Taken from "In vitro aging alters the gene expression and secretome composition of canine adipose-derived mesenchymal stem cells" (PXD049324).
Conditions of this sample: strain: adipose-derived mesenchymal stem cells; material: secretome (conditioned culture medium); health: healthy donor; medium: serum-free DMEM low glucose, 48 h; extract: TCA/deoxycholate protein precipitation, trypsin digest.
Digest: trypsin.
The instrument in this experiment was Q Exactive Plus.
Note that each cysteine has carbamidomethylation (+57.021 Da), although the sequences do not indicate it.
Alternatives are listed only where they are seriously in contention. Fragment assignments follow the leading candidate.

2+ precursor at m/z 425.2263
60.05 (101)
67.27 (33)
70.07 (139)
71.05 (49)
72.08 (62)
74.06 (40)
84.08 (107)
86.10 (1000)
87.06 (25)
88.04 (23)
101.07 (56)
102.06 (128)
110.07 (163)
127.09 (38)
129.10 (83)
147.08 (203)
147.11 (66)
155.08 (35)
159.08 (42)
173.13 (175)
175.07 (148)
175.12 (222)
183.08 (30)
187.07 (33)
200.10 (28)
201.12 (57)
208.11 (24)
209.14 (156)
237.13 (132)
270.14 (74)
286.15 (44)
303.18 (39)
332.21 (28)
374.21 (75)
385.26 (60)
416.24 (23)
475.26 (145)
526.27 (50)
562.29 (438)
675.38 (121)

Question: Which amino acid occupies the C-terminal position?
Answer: R (arginine).

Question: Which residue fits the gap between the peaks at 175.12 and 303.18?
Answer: Spacing 128.06 -> glutamine (Q), residue mass 128.06.

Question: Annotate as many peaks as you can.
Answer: 60.05 (a1), 74.06 (imm T), 86.10 (imm L/I), 101.07 (imm Q), 147.08 (a2), 173.13 (int(SL-CO)), 175.07 (b2), 175.12 (y1), 200.10 (int(AQ)), 201.12 (int(SL)), 270.14 (b3-H2O), 286.15 (y2-NH3), 303.18 (y2), 374.21 (y3), 475.26 (y4), 562.29 (y5), 675.38 (y6)

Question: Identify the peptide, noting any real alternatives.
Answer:
  SSLSTAQR: 0.99

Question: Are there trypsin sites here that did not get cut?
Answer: No missed sites.

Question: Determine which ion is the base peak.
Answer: At m/z 86.10: imm L/I, corresponding to the immonium ion of leucine or isoleucine.